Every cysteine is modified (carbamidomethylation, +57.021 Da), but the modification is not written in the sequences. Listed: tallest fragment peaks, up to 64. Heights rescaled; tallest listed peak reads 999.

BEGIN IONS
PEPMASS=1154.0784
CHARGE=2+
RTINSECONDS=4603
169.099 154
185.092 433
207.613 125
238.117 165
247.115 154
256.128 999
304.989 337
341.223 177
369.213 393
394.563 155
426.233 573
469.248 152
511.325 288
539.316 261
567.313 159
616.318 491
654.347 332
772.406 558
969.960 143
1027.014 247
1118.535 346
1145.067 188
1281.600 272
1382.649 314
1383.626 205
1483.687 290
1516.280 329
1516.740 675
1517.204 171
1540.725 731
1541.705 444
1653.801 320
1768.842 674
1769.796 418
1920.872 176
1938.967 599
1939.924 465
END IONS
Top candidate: SPAIGIDLGTTYSCVGVFQHGK (prob. 99%)
PTMs: only the fixed ones
Theoretical neutral mass: 2306.1365 Da
Intensity explained: 68%
Cleavages seen: 14 of 21
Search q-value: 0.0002
Labelled peaks: 256.13 = b3; 1540.73 = y14; 1768.84 = y16; 1938.97 = y18; 426.23 = b5; 772.41 = y7; 616.32 = y5; 185.09 = b2; 369.21 = b4; 1118.54 = y10; 654.35 = b7; 1653.80 = y15; 1382.65 = y12; 1483.69 = y13; 511.33 = a6; 1281.60 = y11; 539.32 = b6; 1145.07 = p-H2O++; 238.12 = b3-H2O; 567.31 = PAIGID internal; 169.10 = PA internal; 469.25 = y4; 969.96 = y18++

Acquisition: The enzyme used for digestion was trypsin. Recorded with HCD fragmentation (instrument: Q Exactive HF-X).